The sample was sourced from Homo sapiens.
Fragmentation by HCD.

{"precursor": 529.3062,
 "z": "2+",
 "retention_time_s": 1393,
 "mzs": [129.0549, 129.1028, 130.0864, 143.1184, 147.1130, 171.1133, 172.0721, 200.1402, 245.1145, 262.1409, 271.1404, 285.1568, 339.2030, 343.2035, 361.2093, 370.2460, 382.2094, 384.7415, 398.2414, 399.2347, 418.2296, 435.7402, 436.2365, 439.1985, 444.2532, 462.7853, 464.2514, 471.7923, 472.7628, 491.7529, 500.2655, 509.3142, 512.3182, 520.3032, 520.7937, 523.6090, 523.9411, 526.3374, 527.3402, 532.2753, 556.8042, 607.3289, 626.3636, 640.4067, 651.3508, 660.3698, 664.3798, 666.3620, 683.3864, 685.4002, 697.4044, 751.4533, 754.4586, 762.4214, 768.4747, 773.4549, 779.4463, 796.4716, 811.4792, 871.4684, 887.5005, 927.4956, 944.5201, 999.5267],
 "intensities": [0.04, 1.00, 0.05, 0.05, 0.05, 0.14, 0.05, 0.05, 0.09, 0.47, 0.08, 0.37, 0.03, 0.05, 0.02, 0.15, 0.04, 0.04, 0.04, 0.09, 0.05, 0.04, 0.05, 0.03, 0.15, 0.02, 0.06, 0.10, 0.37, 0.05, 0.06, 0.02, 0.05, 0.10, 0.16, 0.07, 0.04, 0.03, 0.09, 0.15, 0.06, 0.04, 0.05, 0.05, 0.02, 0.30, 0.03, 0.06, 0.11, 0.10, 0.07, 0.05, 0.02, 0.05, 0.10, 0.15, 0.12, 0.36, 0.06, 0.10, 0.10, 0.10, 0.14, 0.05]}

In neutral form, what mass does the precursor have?
Evaluating 2 × (m/z − 1.00728) gives 1056.598 Da.

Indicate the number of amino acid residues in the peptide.
10 residues.

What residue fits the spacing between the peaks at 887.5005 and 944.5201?
Between the peaks lies a gap of 57.0196, matching glycine (G), for which the residue mass is 57.0215.

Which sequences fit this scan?
LGNLKNGVKD
Confidence: very strong, 99%
Competing matches: nothing close

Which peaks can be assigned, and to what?
262.1409,y2
285.1568,b3
472.7628,y9++
796.4716,b8
660.3698,y6
520.7937,p-NH3++
444.2532,y8++
773.4549,y7
370.2460,a4
532.2753,y5
944.5201,y9
171.1133,b2
779.4463,b8-NH3
768.4747,a8
927.4956,y9-NH3
520.3032,p-H2O++
887.5005,y8
399.2347,internal-KNGV
245.1145,y2-NH3
271.1404,internal-NGV
697.4044,b7
464.2514,y9-NH3++
418.2296,y4
172.0721,internal-GN
143.1184,a2
398.2414,b4
435.7402,y8-NH3++
526.3374,b5
509.3142,b5-NH3
462.7853,b9++
361.2093,y3

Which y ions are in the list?
y2, y3, y4, y5, y6, y7, y8 and y9.